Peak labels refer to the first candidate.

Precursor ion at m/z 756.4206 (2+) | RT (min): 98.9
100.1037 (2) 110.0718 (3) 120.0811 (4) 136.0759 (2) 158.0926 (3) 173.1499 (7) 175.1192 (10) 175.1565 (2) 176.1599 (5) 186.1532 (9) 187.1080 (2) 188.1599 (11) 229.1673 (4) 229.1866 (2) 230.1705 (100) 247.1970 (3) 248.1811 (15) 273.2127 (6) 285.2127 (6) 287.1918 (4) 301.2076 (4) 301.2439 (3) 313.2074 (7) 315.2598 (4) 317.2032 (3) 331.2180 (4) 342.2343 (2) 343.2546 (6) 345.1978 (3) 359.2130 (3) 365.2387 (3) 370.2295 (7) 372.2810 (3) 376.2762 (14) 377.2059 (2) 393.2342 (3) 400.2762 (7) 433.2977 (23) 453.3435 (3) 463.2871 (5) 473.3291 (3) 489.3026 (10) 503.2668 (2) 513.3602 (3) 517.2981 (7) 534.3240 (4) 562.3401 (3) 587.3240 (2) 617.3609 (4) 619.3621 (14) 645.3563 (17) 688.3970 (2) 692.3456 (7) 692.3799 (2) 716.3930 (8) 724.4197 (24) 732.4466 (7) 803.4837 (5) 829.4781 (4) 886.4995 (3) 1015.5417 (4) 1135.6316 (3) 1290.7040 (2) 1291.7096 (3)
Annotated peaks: y1 +K(tmt) at 376.2762, y2 +G at 433.2977, y3 +E at 562.3401, y4 +G at 619.3621, y5 +L at 732.4466, y6 +A at 803.4837, y9 +GFQ at 1135.6316, b1 +(tmt)-M(ox) at 377.2059, b2-64 at 370.2295, b3-64 at 517.2981, b4-64 at 645.3563, b5-64 at 716.3930, b6-64 at 829.4781, b7-64 at 886.4995, b8-64 at 1015.5417, precursor-64^2 at 724.4197, immonium F at 120.0811, intact tag at 230.1705
Peptide matches: {"(tmt)-M(ox)GFQALGEGK(tmt)": "firm, 99%"}
Formula: C61[13C]8H112N14[15N]2O19S; Bonds covered: 7 of 9; Residues the ladder does not order: G2-Q4

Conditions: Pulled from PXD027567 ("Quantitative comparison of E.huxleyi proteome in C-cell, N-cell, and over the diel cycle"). The material is from Emiliania huxleyi. Protein cleavage by trypsin. Tandem mass spectra were obtained on Q Exactive HF by means of HCD fragmentation.